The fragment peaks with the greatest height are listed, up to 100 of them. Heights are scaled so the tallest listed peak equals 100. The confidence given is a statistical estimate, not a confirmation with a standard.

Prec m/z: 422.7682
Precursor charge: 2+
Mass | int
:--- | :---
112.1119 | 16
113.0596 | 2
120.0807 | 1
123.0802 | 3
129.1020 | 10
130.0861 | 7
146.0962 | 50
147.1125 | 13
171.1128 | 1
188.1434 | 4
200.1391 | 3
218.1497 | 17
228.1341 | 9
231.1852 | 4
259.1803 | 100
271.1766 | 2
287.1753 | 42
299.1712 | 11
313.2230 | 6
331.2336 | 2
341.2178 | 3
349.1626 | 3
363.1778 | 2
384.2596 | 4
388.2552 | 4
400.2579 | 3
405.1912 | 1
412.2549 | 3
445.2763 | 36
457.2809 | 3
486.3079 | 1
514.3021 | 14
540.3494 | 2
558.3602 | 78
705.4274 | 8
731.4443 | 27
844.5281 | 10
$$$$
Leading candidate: [+26.0157]-IFIGGLAK (confidence 85%); or none of these (confidence 15%)
Mods: an acetaldehyde adduct on the N-terminus
Calculated monoisotopic mass: 843.5218 Da
Bond coverage: 7 of 7
Neutral mass: 843.522 Da
Peak assignments: a1 at 112.11; imm F at 120.08; y1-H2O at 129.10; y1-NH3 at 130.09; y1 at 147.11; internal IG at 171.11; y2-H2O at 200.14; y2 at 218.15; internal IGG at 228.13; a2 at 259.18; b2 at 287.18; internal GGLA at 299.17; y3-H2O at 313.22; y3 at 331.23; internal IGGL at 341.22; y4 at 388.26; b3 at 400.26; y5 at 445.28; b4 at 457.28; a5 at 486.31; b5 at 514.30; y6 at 558.36; y7 at 705.43; parent at 844.53

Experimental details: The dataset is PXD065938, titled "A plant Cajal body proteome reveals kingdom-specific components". Species: Nicotiana benthamiana. Experimental condition: material: leaf nuclear fractions and isolated Cajal bodies; extract: fluorescence-activated sorted nuclei and particles, crosslink reversed; method: label-free, Orbitrap Exploris 480, top20 HCD; pooled peak list. Proteins were proteolysed with trypsin. Fragment peaks have been charge-reduced to 1+ wherever their charge could be determined.